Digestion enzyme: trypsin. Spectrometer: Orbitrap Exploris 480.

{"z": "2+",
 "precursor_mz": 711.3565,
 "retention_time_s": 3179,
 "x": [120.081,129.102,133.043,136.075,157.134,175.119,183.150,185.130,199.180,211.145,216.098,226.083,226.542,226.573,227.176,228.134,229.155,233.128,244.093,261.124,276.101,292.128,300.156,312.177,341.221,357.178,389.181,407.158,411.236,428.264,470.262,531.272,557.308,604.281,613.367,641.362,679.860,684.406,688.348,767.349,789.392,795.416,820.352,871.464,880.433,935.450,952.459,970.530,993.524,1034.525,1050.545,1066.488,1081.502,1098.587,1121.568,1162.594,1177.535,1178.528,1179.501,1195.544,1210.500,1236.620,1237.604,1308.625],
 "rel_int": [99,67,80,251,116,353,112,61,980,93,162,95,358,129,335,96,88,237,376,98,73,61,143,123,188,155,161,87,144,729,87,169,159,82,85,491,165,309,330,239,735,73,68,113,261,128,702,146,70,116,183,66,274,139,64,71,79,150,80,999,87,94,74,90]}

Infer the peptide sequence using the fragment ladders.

For the precursor at m/z 711.3565 in charge state 2+, the neutral mass is 1420.698 Da.

y ions: C-terminus first, starting mass water plus a proton (19.018):
y1 175.119: +156.101 = R
y? 428.264: +253.145 = a gap that may be P + R (this step gives no order)
y? 557.308: +129.044 = E
y? 688.348: +131.040 = M
y? 789.392: +101.044 = T
y? 952.459: +163.067 = Y
y? 1081.502: +129.043 = E
y? 1195.544: +114.042 = N
y? 1308.625: +113.081 = L/I
Spacing between the final y ion and MH+: 113.08 = L/I

Series: b; read from: N-terminus; start: a proton (1.007):
b2 227.176: +226.169 = a mass that would fit L/I + L/I
b3 341.221: +114.045 = N
b4 470.262: +129.041 = E

So far the sequence reads LLNEYTME(253.145 Da)R, with masses in place of the unread parts. Leu and Ile weigh the same, so both are written L.

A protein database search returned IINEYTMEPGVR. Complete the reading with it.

253.145: PGV, 253.143 by calculation
Its calculated mass is 1420.702 Da, and the precursor gives 1420.698.

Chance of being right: 0.99
Fragment annotation: 1195.544: y10+, 199.180: a2+, 789.392: y7+, 428.264: y4+, 952.459: y8+, 244.093: int NE, 175.119: y1+, 227.176: b2+, 688.348: y6+, 1081.502: y9+, 136.075: Imm-Y, 341.221: b3+, 216.098: int NE-CO, 557.308: y5+, 357.178: int INE, 1178.528: y10-NH3+, 411.236: y4-NH3+, 228.134: int IN, 226.083: int NE-H2O, 1308.625: y11+, 407.158: int NEY, 470.262: b4+, 1177.535: y10-H2O+